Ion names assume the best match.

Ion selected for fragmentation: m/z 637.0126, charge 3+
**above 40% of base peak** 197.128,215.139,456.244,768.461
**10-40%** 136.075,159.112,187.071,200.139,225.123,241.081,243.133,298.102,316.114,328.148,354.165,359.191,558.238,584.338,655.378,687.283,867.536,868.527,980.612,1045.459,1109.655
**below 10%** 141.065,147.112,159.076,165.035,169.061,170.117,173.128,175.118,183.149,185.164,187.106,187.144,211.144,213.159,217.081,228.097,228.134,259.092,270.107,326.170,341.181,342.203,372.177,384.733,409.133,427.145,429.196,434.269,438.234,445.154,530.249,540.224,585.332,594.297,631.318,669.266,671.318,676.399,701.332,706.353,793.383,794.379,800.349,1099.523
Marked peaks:
- 147.112: y1
- 359.191: y3
- 456.244: y4
- 584.338: y5
- 655.378: y6
- 768.461: y7
- 384.733: y7^2
- 867.536: y8
- 434.269: y8^2
- 980.612: y9
- 1109.655: y10
- 676.399: y12^2
- 243.133: b2
- 372.177: b3
- 429.196: b4
- 558.238: b5
- 687.283: b6
- 341.181: y3-H2O
- 438.234: y4-H2O
- 225.123: b2-H2O
- 354.165: b3-H2O
- 540.224: b5-H2O
- 669.266: b6-H2O
- 215.139: a2
- 159.076: int EG-CO
- 169.061: int EG-H2O
- 185.164: int IV-CO
- 187.071: int EG
- 200.139: int AK
- 213.159: int IV
- 241.081: int EE-H2O
- 259.092: int EE
- 298.102: int EGE-H2O
- 316.114: int EGE
- 342.203: int EIV
- 445.154: int EGEE
Interpretation: EIEGEEIEIVLAKPPDK (confidence 99%)
Modified residues: none; Chemical formula: C85H141N19O30; Precursor mass error: +3.6 ppm; Explained intensity: 72%; Observed mass: 1908.016 Da; Residues whose order the peaks leave open: E1-I2, P15-D16

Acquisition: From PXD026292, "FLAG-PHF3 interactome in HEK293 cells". The sample derives from Homo sapiens. Sample details: strain: HEK293T; material: cells (anti-FLAG immunoprecipitate); treatment: empty vector control; time: 48 h after transfection; extract: glycine eluate, trypsin digest. The digestion used trypsin. The instrument in this experiment was Q Exactive; ions were fragmented by HCD.